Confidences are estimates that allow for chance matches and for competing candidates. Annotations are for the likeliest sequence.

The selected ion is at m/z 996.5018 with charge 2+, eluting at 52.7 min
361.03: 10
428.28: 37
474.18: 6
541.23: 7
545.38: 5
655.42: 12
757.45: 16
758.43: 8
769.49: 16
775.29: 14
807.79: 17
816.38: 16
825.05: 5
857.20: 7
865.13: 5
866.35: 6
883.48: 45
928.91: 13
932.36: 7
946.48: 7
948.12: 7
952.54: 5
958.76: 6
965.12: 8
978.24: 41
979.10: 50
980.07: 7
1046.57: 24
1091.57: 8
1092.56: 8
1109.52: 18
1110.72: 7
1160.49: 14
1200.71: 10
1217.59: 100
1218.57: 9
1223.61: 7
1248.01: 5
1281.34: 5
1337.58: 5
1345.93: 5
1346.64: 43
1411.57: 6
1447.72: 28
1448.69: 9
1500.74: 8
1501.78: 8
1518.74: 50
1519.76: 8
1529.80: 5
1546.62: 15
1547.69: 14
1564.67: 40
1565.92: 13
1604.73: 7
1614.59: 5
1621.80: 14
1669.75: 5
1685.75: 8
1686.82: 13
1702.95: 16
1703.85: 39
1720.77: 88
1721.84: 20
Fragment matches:
- 361.03: b3
- 428.28: y4
- 474.18: b4
- 541.23: y5
- 545.38: b5
- 655.42: y6
- 757.45: b7-H2O
- 769.49: y7
- 775.29: b7
- 816.38: y15^2
- 883.48: y8
- 946.48: b9
- 1046.57: y9
- 1091.57: b10-H2O
- 1109.52: b10
- 1160.49: y10
- 1217.59: y11
- 1218.57: y11 M+1
- 1223.61: b11
- 1337.58: b12
- 1346.64: y12
- 1447.72: y13
- 1448.69: y13 M+1
- 1500.74: y14-H2O
- 1501.78: y14-NH3
- 1518.74: y14
- 1519.76: y14 M+1
- 1564.67: b14
- 1604.73: b15-NH3
- 1621.80: b15
- 1702.95: b16-H2O
- 1703.85: b16-NH3
- 1720.77: b16
- 1721.84: b16 M+1
First choice: FNVIATEGNYNNNIGVPR
Confidence: almost certain
Competing matches: n/a
Modified residues: none
Chemical formula: C87H134N26O28
Monoisotopic mass: 1990.9861 Da
Precursor mass error: +1.5 ppm
Matched intensity: 71%
Cleavages seen: 14 of 17
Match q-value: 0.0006
Organism: Butyrivibrio fibrisolvens
Order not fixed by the main ion series: F1-V3, P17-R18

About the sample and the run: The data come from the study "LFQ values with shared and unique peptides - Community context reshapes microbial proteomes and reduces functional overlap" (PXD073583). The sample: medium: YCFA medium. Peptides were produced with trypsin as the protease. Precursors were fragmented using CID. Fragments were measured at unit resolution, so match them within 0.5 m/z.